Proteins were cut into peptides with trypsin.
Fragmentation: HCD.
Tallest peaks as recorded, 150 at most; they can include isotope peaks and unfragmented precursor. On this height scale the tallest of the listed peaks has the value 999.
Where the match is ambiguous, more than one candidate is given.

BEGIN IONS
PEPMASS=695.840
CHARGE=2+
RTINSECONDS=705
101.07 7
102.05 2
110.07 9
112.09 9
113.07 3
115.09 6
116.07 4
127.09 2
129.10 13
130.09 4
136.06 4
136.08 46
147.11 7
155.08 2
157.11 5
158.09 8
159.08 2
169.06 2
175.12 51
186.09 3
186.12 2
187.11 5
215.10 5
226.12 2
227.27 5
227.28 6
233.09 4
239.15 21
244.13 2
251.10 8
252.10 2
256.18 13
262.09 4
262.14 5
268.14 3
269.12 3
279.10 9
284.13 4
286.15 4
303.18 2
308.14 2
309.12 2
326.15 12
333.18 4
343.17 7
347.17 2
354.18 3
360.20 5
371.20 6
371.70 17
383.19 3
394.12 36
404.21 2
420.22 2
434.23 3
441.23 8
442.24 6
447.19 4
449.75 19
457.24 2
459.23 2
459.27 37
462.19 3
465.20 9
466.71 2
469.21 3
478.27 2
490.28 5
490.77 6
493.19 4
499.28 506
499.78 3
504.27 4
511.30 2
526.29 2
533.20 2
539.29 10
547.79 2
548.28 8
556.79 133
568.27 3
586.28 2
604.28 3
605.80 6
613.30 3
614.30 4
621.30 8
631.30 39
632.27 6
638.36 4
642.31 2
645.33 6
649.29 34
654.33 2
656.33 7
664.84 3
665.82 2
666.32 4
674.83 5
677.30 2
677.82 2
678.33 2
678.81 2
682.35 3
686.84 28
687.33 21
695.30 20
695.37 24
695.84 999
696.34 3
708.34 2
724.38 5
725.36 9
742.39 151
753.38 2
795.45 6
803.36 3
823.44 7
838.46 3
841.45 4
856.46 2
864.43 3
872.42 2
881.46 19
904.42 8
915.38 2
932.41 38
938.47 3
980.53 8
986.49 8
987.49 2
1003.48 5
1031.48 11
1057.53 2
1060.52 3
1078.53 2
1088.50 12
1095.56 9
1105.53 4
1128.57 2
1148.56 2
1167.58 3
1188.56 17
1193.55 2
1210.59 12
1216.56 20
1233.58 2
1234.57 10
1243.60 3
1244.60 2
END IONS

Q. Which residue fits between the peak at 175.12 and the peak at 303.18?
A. Between the peaks lies a gap of 128.06, matching glutamine (Q), for which the residue mass is 128.06.

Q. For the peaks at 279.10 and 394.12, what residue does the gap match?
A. The observed gap, 115.02, agrees with the residue mass of aspartate (D), 115.03.

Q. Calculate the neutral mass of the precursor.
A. Subtract 1.00728 from the m/z and multiply the result by 2: 1389.665 Da.

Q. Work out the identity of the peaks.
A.
ion	m/z
y1 +R	175.12
y2 +Q	303.18
y3 +G	360.20
y4 +V	459.27
y6 +GE	645.33
y7 +P	742.39
y7++	371.70
y8++ +R	449.75
y9++ +V	499.28
y10++ +D	556.79
y11++ +D	614.30
b2 +YD	279.10
b3 +D	394.12
b4 +V	493.19
b5 +R	649.29
b8 +PGE	932.41
b8++	466.71
b9 +V	1031.48
b10 +G	1088.50
b11 +Q	1216.56
y1-H2O	157.11
y1-NH3	158.09
y2-NH3	286.15
y3-NH3	343.17
y7-H2O	724.38
y7-NH3	725.36
y8-NH3	881.46
y8-NH3++	441.23
y9-NH3	980.53
y9-H2O++	490.28
y9-NH3++	490.77
y10-NH3	1095.56
y10-H2O++	547.79
y10-NH3++	548.28
y11-NH3	1210.59
y11-NH3++	605.80
b5-NH3	632.27
b8-NH3	915.38
a2	251.10
a4	465.20
a5	621.30
a8	904.42
a9	1003.48
a11	1188.56
prec-H2O++	686.84
prec-NH3++	687.33
prec++	695.84
int(PG-CO)	127.09
int(PG)	155.08
int(GQ)	186.09
int(DV-CO)	187.11
int(DV)	215.10
int(VR)	256.18
int(PGE)	284.13
int(DVR)	371.20
int(PGEV)	383.19
int(PGEVGQ)	568.27
immonium Q	101.07
immonium E	102.05
immonium R-NH3	112.09
immonium Y	136.08
y9++ iso1	499.78
prec++ iso1	696.34

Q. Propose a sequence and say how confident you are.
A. YDDVRPGEVGQR
Conf.: 0.99

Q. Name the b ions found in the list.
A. b2, b3, b4, b5, b8, b9, b10 and b11.

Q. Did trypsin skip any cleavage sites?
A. Zero missed sites.

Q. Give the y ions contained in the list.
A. y1, y2, y3, y4, y6, y7, y8, y9, y10 and y11.

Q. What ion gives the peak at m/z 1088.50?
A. For m/z 1088.50, the assignment is b10: the first 10 residues (YDDVRPGEVG), charge 1+.